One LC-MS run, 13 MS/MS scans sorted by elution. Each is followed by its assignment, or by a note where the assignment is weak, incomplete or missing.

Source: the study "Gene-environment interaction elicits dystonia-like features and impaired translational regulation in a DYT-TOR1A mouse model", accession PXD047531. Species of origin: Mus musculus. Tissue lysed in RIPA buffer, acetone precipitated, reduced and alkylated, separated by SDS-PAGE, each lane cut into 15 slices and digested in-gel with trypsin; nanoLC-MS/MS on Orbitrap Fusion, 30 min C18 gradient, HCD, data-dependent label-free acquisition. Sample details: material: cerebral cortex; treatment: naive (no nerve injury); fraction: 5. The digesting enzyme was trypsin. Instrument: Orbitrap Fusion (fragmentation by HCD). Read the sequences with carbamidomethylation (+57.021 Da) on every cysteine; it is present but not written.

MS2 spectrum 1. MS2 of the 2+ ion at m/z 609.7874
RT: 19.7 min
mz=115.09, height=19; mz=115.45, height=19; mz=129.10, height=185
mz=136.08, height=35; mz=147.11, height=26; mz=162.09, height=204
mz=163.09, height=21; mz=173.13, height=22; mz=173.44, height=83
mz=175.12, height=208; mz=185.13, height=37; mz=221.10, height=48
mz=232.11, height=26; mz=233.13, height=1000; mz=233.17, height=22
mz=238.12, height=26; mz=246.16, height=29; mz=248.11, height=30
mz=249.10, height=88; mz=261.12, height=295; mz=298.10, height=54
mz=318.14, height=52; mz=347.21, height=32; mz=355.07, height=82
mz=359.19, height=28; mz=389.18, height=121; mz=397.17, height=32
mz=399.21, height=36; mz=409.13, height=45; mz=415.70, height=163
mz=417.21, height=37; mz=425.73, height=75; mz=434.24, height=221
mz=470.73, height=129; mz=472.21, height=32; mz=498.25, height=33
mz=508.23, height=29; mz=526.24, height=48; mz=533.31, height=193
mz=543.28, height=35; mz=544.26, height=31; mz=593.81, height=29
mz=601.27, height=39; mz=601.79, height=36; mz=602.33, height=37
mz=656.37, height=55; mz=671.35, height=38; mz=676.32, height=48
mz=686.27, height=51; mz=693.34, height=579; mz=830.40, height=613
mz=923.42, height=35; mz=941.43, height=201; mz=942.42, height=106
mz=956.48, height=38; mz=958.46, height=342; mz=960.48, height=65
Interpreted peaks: y1 = 175.12; y2 = 246.16; y3 = 347.21; y4 = 434.24; y5 = 533.31; y6 = 693.34; y7 = 830.40; y7 2+ = 415.70; y8 = 958.46; b2 = 261.12; b3 = 389.18; b4 = 526.24; b5 = 686.27; y4-NH3 = 417.21; y6-NH3 = 676.32; y8-NH3 = 941.43; y8-H2O 2+ = 470.73; b4-H2O = 508.23; a2 = 233.13; a4 = 498.25; precursor-NH3 2+ = 601.27; int HCV = 397.17; immonium Y = 136.08
Candidates, best first:
1. [Delta:H(2)C(2)]-AYQHCVSTAR | highly likely, 90%
Theoretical neutral mass: 1217.5611 Da | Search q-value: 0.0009

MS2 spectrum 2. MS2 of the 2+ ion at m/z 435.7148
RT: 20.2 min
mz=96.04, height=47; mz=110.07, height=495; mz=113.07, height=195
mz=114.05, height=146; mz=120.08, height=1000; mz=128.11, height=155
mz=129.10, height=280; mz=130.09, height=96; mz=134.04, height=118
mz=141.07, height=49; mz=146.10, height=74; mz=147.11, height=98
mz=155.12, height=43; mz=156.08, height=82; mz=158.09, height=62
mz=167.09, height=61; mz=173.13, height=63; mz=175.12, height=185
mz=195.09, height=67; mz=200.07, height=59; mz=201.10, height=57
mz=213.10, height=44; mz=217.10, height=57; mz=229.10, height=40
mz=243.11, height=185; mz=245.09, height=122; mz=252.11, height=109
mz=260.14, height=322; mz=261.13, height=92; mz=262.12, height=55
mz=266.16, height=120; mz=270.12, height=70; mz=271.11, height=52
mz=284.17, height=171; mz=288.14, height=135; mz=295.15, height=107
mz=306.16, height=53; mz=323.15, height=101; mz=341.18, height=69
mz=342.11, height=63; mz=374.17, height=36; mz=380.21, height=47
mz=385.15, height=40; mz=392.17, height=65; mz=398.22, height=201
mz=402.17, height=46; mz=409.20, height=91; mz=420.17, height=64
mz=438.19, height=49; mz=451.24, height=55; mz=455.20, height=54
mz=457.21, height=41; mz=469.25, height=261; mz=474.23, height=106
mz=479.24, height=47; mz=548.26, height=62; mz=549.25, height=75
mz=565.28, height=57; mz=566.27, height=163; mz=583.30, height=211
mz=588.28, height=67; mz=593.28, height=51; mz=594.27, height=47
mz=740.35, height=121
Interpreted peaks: y1 = 147.11; y2 = 284.17; y4 = 398.22; y5 = 469.25; y6 = 583.30; b1 = 141.07; b2 = 288.14; b3 = 402.17; y1-H2O = 129.10; y1-NH3 = 130.09; y2-H2O = 266.16; y4-H2O = 380.21; y6-NH3 = 566.27; b2-H2O = 270.12; b2-NH3 = 271.11; b3-NH3 = 385.15; b4-H2O = 455.20; a1 = 113.07; a2 = 260.14; int GH-CO = 167.09; int GH = 195.09; int GGH = 252.11; immonium H = 110.07; immonium F = 120.08
Candidates, best first:
1. [Delta:H(2)C(2)]-NFNAGGHK | more likely than not, 80%

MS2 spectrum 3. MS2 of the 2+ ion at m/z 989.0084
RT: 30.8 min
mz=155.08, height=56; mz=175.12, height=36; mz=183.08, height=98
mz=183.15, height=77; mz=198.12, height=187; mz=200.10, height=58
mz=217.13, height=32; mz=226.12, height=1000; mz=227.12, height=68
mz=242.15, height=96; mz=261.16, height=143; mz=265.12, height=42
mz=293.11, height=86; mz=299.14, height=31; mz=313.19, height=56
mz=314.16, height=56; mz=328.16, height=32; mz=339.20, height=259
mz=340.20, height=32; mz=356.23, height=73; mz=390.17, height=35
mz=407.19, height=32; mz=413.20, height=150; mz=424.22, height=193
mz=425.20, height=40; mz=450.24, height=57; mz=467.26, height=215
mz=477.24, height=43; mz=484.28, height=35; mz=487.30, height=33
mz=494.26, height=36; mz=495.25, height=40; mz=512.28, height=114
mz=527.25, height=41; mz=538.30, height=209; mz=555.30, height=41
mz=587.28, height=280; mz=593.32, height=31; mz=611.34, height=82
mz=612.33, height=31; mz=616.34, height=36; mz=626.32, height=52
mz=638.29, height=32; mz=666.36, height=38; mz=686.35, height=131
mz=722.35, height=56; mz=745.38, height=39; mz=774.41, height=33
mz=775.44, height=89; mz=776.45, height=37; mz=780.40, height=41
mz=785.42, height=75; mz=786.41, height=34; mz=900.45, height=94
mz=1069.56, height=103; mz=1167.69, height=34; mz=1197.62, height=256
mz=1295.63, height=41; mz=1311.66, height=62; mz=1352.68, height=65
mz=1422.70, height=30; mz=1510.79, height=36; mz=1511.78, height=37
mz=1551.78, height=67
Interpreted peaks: y2 = 261.16; y3 = 424.22; y4 = 587.28; y5 = 686.35; y6 = 785.42; y7 = 900.45; y10 = 1197.62; y11 = 1311.66; b2 = 226.12; b3 = 339.20; b4 = 467.26; b5 = 538.30; b6 = 666.36; b7 = 780.40; y12-NH3 = 1422.70; b4-NH3 = 450.24; a2 = 198.12; int QA = 200.10; int QI = 242.15; int IQA = 313.19; int QAQ = 328.16; int PSID = 413.20; int PSIDV = 512.28; int PSIDVV = 611.34
Candidates, best first:
1. [Delta:H(2)C(2)]-AQIQAQNPSIDVVYYNK | highly likely, 90%
Theoretical neutral mass: 1976.0003 Da | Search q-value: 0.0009

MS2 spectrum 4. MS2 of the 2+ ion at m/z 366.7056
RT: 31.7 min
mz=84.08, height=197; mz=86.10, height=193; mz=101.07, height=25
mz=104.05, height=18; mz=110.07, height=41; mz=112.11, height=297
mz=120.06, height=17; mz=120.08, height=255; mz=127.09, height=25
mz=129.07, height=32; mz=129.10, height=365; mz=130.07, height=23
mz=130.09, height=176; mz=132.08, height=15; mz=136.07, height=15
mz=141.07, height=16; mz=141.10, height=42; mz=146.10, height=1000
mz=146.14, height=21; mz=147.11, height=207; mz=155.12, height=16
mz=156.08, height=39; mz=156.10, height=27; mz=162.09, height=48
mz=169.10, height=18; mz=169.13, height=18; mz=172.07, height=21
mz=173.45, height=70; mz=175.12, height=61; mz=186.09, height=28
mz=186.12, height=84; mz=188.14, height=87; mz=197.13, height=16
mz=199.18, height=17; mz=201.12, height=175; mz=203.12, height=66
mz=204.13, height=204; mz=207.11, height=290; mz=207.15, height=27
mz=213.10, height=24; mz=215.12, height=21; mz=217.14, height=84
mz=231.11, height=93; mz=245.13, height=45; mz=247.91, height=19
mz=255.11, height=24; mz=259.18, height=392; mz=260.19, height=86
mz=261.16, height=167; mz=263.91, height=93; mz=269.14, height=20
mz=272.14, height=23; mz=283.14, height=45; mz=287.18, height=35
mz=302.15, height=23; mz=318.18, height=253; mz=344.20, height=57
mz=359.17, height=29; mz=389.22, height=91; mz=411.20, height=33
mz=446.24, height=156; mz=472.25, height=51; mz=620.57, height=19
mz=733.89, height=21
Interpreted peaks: y1 = 147.11; y2 = 204.13; y3 = 261.16; y4 = 318.18; y5 = 389.22; y6 = 446.24; b2 = 287.18; b3 = 344.20; b5 = 472.25; y1-H2O = 129.10; y1-NH3 = 130.09; y2-H2O = 186.12; a1 = 112.11; a2 = 259.18; int GA-CO = 101.07; int GA = 129.07; int GGG = 172.07; int GAG = 186.09; immonium K-NH3 = 84.08; immonium L/I = 86.10; immonium F = 120.08
Candidates, best first:
1. [Delta:H(2)C(2)]-LFGAGGGK | highly likely, 90%
Theoretical neutral mass: 731.3966 Da | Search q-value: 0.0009

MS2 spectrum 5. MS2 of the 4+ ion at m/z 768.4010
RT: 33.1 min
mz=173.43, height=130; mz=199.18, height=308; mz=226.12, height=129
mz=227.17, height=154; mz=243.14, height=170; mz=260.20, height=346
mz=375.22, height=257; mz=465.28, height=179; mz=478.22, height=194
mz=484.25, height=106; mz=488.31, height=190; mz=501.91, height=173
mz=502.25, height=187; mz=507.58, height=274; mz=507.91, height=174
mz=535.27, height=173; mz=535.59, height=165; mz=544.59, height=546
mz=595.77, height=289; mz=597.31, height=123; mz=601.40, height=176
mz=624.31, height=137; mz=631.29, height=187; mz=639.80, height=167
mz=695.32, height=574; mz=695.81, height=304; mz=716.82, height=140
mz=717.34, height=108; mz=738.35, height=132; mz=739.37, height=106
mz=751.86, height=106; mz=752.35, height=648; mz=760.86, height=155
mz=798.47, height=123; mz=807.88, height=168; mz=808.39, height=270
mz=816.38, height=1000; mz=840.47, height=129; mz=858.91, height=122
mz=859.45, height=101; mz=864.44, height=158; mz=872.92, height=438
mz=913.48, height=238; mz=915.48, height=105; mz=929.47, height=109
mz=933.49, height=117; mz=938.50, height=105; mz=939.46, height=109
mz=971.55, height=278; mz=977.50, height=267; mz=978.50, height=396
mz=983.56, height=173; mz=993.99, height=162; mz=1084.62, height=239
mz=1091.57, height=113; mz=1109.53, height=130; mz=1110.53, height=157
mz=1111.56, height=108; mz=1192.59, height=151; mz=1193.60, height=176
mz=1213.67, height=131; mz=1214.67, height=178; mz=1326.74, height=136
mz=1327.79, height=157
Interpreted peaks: y2 = 260.20; y3 = 375.22; y4 = 488.31; y5 = 601.40; y8 = 971.55; y9 = 1084.62; y10 = 1213.67; b2 = 243.14; b14 2+ = 716.82; b14 3+ = 478.22; b15 2+ = 752.35; b15 3+ = 501.91; b16 2+ = 816.38; b16 3+ = 544.59; b17 2+ = 872.92; b18 2+ = 929.47; b19 2+ = 993.99; y7-NH3 = 840.47; b2-NH3 = 226.12; int IL-CO = 199.18; int IL = 227.17; int PPSARN[Deamidated] = 624.31; b15 3+ iso1 = 502.25; y10 iso1 = 1214.67
Candidates, best first:
1. KNPPSARN[Deamidated]GGHEADAQILELNQQLLDLK | highly likely, 85%
Molecular formula: C131H216N40O45 | Theoretical neutral mass: 3069.5843 Da

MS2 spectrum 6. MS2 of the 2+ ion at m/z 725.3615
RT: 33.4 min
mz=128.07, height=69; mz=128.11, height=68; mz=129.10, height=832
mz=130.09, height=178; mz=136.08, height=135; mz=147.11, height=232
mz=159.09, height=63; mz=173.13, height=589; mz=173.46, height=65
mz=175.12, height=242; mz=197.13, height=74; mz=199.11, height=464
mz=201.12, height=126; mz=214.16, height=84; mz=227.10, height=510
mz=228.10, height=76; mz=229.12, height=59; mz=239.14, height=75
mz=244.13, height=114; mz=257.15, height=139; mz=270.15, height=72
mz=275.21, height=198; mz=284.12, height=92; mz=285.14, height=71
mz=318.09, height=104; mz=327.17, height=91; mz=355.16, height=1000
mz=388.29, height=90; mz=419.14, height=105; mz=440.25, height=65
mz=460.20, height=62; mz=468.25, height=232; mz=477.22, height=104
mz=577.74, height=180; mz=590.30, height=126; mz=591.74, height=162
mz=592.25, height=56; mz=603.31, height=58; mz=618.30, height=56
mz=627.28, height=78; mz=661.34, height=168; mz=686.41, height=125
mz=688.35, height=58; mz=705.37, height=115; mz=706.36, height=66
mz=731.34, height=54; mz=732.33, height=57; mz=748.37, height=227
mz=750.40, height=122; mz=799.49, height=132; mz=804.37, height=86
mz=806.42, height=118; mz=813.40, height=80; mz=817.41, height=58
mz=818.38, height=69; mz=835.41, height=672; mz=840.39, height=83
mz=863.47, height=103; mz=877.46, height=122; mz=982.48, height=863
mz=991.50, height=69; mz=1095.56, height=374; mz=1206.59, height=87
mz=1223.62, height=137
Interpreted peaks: y1 = 175.12; y4 = 477.22; y5 = 590.30; y6 = 661.34; y7 = 748.37; y8 = 835.41; y9 = 982.48; y10 = 1095.56; y11 = 1223.62; b2 = 227.10; b3 = 355.16; b4 = 468.25; y4-NH3 = 460.20; y7-NH3 = 731.34; y8-H2O = 817.41; y8-NH3 = 818.38; y11-NH3 = 1206.59; y11-H2O 2+ = 603.31; a2 = 199.11; a3 = 327.17; a4 = 440.25
Candidates, best first:
1. [Delta:H(2)C(2)]-AEQLFSSALCAAR | highly likely, 85%
Theoretical neutral mass: 1448.7082 Da | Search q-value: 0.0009

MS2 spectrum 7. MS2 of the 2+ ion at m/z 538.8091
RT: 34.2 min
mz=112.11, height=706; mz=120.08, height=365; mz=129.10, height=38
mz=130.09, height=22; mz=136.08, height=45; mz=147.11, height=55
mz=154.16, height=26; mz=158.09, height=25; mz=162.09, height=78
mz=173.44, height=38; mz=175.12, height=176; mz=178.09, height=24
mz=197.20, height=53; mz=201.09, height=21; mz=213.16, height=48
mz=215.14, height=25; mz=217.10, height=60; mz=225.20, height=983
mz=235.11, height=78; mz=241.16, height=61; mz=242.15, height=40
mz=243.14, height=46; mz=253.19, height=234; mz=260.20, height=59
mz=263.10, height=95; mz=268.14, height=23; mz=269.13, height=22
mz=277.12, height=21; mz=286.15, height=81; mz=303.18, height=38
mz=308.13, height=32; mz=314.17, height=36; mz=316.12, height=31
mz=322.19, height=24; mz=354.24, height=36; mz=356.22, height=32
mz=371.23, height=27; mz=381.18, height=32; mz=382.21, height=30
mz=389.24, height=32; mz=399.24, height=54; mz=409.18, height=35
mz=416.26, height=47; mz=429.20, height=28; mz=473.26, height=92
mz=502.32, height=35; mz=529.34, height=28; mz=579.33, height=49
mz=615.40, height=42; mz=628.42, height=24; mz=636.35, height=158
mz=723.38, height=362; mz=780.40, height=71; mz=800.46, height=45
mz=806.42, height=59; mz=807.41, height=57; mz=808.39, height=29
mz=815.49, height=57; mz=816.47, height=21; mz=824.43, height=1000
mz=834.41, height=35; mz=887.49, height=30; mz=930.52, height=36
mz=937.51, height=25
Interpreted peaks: y1 = 175.12; y2 = 303.18; y3 = 416.26; y4 = 579.33; y5 = 636.35; y6 = 723.38; y7 = 824.43; y8 = 937.51; b2 = 253.19; b3 = 354.24; y1-NH3 = 158.09; y2-NH3 = 286.15; y3-NH3 = 399.24; y7-H2O = 806.42; y7-NH3 = 807.41; a1 = 112.11; a2 = 225.20; int LT = 215.14; int LQ = 242.15; int SGY = 308.13; immonium Y = 136.08
Candidates, best first:
1. [Delta:H(2)C(2)]-LLTSGYLQR | highly likely, 85%
Theoretical neutral mass: 1075.6026 Da | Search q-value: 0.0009

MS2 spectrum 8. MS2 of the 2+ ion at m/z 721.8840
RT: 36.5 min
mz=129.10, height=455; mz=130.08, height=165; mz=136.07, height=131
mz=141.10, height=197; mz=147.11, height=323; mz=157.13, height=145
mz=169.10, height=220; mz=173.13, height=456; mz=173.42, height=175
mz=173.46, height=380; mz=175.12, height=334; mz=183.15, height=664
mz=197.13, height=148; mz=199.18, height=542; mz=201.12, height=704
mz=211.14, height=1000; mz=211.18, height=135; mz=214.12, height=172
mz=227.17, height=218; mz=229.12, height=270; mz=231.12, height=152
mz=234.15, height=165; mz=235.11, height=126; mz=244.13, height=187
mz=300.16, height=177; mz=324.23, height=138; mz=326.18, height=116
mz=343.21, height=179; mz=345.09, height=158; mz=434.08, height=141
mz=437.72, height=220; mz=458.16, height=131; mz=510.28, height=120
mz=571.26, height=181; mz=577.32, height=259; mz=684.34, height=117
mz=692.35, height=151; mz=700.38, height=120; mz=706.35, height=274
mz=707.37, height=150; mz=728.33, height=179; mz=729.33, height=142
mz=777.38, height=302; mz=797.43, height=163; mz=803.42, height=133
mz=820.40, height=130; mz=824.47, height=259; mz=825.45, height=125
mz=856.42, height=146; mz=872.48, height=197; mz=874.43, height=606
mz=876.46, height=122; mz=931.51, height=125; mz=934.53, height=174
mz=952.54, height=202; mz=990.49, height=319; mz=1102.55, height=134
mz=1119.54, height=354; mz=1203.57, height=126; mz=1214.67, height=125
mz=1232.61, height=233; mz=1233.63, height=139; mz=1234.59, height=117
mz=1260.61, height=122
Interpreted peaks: y1 = 175.12; y3 = 343.21; y5 = 577.32; y6 = 692.35; y7 = 820.40; y9 = 990.49; y10 = 1119.54; y11 = 1232.61; b2 = 211.14; b3 = 324.23; b5 = 510.28; y3-NH3 = 326.18; a2 = 183.15
Candidates, best first:
1. [Delta:H(2)C(2)]-LAIEGLQDSFPAR | highly likely, 85%
Theoretical neutral mass: 1441.7565 Da | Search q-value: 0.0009

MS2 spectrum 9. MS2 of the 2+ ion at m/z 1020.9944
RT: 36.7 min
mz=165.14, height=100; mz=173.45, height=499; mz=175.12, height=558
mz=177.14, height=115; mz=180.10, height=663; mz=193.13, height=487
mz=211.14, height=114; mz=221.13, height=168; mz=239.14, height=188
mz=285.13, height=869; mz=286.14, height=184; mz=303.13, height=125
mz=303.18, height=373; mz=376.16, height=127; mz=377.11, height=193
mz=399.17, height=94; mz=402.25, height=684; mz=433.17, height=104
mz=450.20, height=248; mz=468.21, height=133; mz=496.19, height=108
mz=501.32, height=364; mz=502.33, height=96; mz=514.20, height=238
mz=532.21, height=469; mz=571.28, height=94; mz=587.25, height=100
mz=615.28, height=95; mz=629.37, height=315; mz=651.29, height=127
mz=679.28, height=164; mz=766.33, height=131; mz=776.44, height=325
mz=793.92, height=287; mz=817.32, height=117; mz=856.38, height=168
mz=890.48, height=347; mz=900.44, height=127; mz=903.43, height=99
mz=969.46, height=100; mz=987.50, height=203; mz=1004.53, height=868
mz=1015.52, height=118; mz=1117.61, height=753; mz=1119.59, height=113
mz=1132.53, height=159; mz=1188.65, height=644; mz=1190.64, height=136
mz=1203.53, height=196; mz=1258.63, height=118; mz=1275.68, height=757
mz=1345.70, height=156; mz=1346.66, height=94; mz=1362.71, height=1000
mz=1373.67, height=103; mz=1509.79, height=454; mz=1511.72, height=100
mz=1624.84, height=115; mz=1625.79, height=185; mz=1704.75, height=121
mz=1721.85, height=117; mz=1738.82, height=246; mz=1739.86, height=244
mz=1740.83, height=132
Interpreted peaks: y1 = 175.12; y2 = 303.18; y3 = 402.25; y4 = 501.32; y5 = 629.37; y6 = 776.44; y7 = 890.48; y8 = 1004.53; y9 = 1117.61; y10 = 1188.65; y11 = 1275.68; y12 = 1362.71; y13 = 1509.79; b4 = 532.21; b5 = 679.28; b15 = 1738.82; y8-NH3 = 987.50; y12-NH3 = 1345.70; y15-NH3 = 1721.85; b2-CH4SO = 239.14; b2-H2O = 285.13; b3-H2O = 399.17; b4-CH4SO = 468.21; b4-H2O = 514.20; b5-CH4SO = 615.28; int NNF = 376.16; int M[Oxidation]ND = 377.11
Candidates, best first:
1. [Acetyl]-LM[Oxidation]NDFSSALNNFQVVQR | more likely than not, 80%

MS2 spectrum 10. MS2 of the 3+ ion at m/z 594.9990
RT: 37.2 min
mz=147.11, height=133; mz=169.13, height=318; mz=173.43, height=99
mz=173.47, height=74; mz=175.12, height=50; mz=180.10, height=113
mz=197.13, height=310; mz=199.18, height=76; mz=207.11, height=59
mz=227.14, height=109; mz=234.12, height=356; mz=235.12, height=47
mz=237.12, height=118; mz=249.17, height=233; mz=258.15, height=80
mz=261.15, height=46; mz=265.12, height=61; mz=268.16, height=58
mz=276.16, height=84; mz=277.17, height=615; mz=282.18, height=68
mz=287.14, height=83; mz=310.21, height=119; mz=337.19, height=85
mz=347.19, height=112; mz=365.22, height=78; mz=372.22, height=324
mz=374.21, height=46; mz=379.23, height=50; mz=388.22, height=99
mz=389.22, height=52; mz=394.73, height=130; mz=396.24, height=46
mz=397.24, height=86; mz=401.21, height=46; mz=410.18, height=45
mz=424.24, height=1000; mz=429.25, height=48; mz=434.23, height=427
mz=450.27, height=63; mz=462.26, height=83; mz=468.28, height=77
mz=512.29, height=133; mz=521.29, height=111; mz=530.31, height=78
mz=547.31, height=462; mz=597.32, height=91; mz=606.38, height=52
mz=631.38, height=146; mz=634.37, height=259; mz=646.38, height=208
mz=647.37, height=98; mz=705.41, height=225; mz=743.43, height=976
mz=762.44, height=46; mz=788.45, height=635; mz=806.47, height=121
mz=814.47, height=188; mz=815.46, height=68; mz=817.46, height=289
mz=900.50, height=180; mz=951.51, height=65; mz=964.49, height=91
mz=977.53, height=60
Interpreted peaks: y1 = 147.11; y2 = 276.16; y3 = 347.19; y4 = 434.23; y5 = 547.31; y6 = 646.38; y7 = 743.43; y7 2+ = 372.22; y8 = 814.47; y9 = 977.53; b2 = 277.17; b3 = 424.24; b4 = 521.29; b4 2+ = 261.15; b5 = 634.37; b6 = 705.41; b7 = 806.47; y2-H2O = 258.15; b7-H2O = 788.45; b7-H2O 2+ = 394.73; b8-H2O = 951.51; a2 = 249.17; a3 = 396.24; a5 = 606.38; int PV-CO = 169.13; int PV = 197.13; int TY-CO = 237.12; int TY = 265.12; int APV = 268.16; int PLA = 282.18; int PVI = 310.21; int PVIS = 397.24; int FPLA = 429.25; int PVISA = 468.28; int PVISAE = 597.32
Candidates, best first:
1. [Delta:H(2)C(2)]-IHFPLATYAPVISAEK | highly likely, 85%
Theoretical neutral mass: 1781.9716 Da | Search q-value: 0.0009

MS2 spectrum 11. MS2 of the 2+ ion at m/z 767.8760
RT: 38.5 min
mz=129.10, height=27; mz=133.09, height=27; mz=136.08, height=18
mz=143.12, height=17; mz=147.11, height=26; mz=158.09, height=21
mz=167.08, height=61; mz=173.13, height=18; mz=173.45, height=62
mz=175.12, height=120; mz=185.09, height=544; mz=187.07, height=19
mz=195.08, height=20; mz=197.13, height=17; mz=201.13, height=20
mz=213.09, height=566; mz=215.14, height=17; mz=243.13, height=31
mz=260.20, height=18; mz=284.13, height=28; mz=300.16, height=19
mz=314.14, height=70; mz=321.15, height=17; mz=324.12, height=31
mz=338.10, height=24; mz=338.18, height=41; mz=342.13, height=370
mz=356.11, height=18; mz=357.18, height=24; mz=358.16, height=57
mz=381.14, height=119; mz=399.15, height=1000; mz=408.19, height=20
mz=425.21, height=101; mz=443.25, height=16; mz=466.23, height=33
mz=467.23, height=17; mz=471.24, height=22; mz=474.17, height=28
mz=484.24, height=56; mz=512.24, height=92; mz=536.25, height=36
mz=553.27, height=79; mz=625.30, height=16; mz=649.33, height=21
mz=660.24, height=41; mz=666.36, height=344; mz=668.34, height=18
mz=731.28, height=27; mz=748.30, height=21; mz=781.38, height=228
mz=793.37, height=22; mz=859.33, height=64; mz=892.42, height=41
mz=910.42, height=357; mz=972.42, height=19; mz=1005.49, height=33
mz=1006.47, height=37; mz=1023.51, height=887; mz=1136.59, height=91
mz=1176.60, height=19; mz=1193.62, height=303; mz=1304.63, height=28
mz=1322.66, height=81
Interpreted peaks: y1 = 175.12; y2 = 338.18; y3 = 425.21; y4 = 553.27; y5 = 666.36; y6 = 781.38; y7 = 910.42; y8 = 1023.51; y9 = 1136.59; y10 = 1193.62; y11 = 1322.66; b2 = 213.09; b3 = 342.13; b4 = 399.15; b5 = 512.24; y1-NH3 = 158.09; y2-NH3 = 321.15; y3-NH3 = 408.19; y4-NH3 = 536.25; y5-NH3 = 649.33; y7-H2O = 892.42; y8-H2O = 1005.49; y8-NH3 = 1006.47; y10-NH3 = 1176.60; b2-H2O = 195.08; b3-H2O = 324.12; b4-H2O = 381.14; a2 = 185.09; a3 = 314.14; a5 = 484.24; int EG = 187.07; int EGI = 300.16; int DLQ = 357.18; int LED = 358.16; immonium Y = 136.08
Candidates, best first:
1. [Delta:H(2)C(2)]-DAEGILEDLQSYR | highly likely, 85%
Theoretical neutral mass: 1533.7311 Da | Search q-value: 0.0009

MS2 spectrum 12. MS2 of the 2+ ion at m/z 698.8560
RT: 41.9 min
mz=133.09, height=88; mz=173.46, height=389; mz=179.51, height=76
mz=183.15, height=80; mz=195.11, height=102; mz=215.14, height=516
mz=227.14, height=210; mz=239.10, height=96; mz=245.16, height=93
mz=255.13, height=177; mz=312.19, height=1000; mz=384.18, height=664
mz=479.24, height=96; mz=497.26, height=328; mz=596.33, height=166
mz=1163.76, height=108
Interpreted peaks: y2 = 215.14; y3 = 312.19; b2 = 255.13; b3 = 384.18; b4 = 497.26; b5 = 596.33; a2 = 227.14; int PP = 195.11
Candidates, best first:
1. [Delta:H(2)C(2)]-DLEIVLCSEPPV | highly likely, 85%
Theoretical neutral mass: 1395.6956 Da | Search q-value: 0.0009

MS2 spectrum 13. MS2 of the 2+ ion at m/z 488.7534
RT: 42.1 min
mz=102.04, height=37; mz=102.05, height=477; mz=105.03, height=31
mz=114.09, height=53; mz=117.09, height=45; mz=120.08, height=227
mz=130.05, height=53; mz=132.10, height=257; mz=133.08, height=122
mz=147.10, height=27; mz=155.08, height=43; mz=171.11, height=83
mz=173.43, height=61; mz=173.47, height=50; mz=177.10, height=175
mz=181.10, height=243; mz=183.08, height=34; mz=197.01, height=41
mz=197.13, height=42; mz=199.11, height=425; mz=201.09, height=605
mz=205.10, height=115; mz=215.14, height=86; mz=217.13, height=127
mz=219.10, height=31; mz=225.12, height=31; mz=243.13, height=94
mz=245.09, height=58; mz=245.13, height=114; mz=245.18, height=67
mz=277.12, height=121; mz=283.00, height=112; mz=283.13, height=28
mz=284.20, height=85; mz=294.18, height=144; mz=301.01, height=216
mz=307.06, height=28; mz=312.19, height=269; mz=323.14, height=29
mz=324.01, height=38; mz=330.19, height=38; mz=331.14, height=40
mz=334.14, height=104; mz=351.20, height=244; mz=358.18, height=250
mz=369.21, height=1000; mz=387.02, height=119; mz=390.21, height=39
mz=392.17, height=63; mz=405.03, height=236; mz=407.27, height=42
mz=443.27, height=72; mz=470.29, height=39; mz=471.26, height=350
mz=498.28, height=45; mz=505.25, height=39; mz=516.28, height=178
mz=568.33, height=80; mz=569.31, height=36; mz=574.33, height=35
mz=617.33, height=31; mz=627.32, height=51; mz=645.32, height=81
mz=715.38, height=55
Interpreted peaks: y2 = 219.10; b2 = 199.11; b3 = 312.19; b4 = 369.21; b5 = 516.28; b6 = 645.32; y2-H2O = 201.09; b2-H2O = 181.10; b3-H2O = 294.18; b4-H2O = 351.20; b5-H2O = 498.28; b6-H2O = 627.32; a1 = 114.09; a2 = 171.11; a3 = 284.20; a6 = 617.33; int GF-CO = 177.10; int GF = 205.10; int EL-CO = 215.14; int EL-H2O = 225.12; int EL = 243.13; int FE = 277.12; int GFE = 334.14; immonium E = 102.05; immonium F = 120.08
Candidates, best first:
1. [Acetyl]-VGLGFELEA | highly likely, 90%
Molecular formula: C45H69N9O15 | Theoretical neutral mass: 975.4913 Da | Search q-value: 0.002